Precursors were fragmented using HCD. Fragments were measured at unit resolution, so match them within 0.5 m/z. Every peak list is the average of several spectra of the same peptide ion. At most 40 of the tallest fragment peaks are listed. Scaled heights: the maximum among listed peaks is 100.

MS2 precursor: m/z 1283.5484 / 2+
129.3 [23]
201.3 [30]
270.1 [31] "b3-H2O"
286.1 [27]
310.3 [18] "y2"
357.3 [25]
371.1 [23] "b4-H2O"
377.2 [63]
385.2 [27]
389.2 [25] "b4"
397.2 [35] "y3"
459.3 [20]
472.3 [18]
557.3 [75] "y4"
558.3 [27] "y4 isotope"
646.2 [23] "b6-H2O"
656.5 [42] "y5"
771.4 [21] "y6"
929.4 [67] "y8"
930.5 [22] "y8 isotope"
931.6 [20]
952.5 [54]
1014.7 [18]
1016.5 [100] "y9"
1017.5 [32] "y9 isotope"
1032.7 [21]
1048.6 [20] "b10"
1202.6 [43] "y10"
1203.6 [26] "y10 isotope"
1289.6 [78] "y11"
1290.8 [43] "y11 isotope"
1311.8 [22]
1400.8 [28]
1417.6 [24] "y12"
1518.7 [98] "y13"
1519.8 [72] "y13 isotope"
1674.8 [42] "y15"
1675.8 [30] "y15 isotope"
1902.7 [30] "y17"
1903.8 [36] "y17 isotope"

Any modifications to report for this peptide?
Yes. Modification entry: carbamidomethylation on C5 and carbamidomethylation on C20.

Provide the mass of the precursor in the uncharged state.
2565.082 Da = 2 × (m/z − 1.00728).

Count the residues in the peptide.
Residues: 23.

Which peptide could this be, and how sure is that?
STVTC(cam)DPMGVTQSWSGTDVC(cam)SYK 99%